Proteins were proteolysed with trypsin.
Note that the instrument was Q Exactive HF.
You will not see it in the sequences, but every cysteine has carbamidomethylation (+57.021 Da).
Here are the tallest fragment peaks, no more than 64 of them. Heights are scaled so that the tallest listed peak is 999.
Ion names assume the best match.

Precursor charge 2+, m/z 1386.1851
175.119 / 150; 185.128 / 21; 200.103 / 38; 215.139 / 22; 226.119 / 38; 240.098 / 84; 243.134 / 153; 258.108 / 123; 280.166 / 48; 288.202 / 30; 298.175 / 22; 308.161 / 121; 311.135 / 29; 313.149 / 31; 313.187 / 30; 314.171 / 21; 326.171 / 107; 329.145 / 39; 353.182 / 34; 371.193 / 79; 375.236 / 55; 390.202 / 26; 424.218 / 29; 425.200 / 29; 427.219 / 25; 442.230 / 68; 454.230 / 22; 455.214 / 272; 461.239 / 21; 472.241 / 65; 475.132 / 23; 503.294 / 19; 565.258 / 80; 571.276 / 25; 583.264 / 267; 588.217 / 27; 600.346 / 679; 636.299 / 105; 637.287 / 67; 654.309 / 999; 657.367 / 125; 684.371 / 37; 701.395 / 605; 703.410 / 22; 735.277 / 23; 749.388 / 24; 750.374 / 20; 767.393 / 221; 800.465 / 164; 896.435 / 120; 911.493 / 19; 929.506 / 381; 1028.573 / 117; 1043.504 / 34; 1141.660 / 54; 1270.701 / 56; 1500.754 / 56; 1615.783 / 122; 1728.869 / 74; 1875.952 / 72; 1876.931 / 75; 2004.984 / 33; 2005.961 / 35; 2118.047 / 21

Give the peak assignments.
654.309: b6; 600.346: y5; 701.395: y6; 929.506: y8; 455.214: b4; 767.393: b7; 800.465: y7; 243.134: int. LE; 175.119: y1; 258.108: int. EQ; 1615.783: y14; 308.161: b3-H2O; 896.435: b8; 1028.573: y9; 326.171: b3; 636.299: b6-H2O; 240.098: int. EQ-H2O; 565.258: b5-H2O; 371.193: int. LEQ; 1728.869: y15; 442.230: int. LEQA; 637.287: b6-NH3; 472.241: int. TLEQ; 1500.754: y13; 1270.701: y11; 375.236: y3; 1141.660: y10; 329.145: int. EQA; 226.119: int. PQ; 200.103: int. QA; 684.371: y6-NH3; 1043.504: b9; 353.182: int. LEQ-H2O; 2004.984: y17; 313.149: int. PQS; 313.187: int. QAL; 288.202: y2; 311.135: int. EQA-H2O; 390.202: int. LEF; 427.219: a4; 749.388: b7-H2O; 475.132: int. DDDE; 215.139: int. TL; 298.175: a3; 314.171: int. ALE; 461.239: int. ALEF; 185.128: int. AL; 2118.047: y18; 750.374: b7-NH3; 503.294: y4; 911.493: y8-H2O

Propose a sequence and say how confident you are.
  [-17.0265]-QTLEQALEFIDDDELVEVTPQSIR (99%)

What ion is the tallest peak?
The peak at m/z 654.309 is the ion b6, which here means the first 6 residues (QTLEQA), charge 1+.

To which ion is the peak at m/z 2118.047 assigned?
At m/z 2118.047: y18, corresponding to the last 18 residues (LEFIDDDELVEVTPQSIR), charge 1+.

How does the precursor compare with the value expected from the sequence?
Calculation gives m/z 1386.1847, hence an error of +0.3 ppm.

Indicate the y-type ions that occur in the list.
y1, y2, y3, y4, y5, y6, y7, y8, y9, y10, y11, y13, y14, y15, y17 and y18.